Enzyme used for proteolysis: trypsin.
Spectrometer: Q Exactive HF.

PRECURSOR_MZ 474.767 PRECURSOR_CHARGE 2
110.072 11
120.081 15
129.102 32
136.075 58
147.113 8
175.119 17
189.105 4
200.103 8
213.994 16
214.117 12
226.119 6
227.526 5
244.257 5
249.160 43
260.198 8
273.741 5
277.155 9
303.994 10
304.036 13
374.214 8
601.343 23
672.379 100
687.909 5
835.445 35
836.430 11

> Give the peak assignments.
175.119 [y1+ +R] | 374.214 [y3+ +QA] | 601.343 [y5+ +QV] | 672.379 [y6+ +A] | 835.445 [y7+ +Y] | 277.155 [b2+ +IY] | 249.160 [a2+] | 200.103 [internal AQ] | 136.075 [Y immonium]

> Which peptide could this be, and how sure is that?
IYAQVQAR
Estimated probability: 99%

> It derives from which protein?
Auxiliary transport protein, membrane fusion protein (MFP) family protein (HCBAA847_2114, A0AAI8MQ47), residues 39 to 46.

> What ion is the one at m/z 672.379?
The peak at m/z 672.379 comes from y6+, that is, the last 6 residues (AQVQAR), charge 1+.

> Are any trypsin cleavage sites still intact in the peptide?
Zero missed sites.